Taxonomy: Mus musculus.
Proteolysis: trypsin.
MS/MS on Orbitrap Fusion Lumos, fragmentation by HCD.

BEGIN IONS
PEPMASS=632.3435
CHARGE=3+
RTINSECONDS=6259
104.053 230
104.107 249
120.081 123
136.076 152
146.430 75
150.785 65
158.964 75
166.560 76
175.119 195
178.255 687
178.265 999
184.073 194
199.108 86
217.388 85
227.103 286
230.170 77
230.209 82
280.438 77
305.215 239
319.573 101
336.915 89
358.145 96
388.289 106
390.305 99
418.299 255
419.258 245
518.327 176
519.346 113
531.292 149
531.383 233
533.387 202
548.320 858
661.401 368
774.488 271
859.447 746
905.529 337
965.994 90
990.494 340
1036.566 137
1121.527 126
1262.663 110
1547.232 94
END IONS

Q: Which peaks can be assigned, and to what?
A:
- 548.320: y4
- 859.447: b5
- 661.401: y5
- 990.494: b6
- 905.529: y7
- 227.103: internal PE
- 774.488: y6
- 419.258: b1
- 305.215: intact tag
- 104.053: M immonium
- 175.119: y1
- 518.327: b2
- 136.076: Y immonium
- 531.292: y4-NH3
- 1036.566: y8
- 1121.527: b7
- 1262.663: y10
- 358.145: internal PEM
- 199.108: internal PE-CO

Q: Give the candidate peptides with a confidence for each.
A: [+304.2071]-NVDPEMMLLPYLR, almost certain, 99%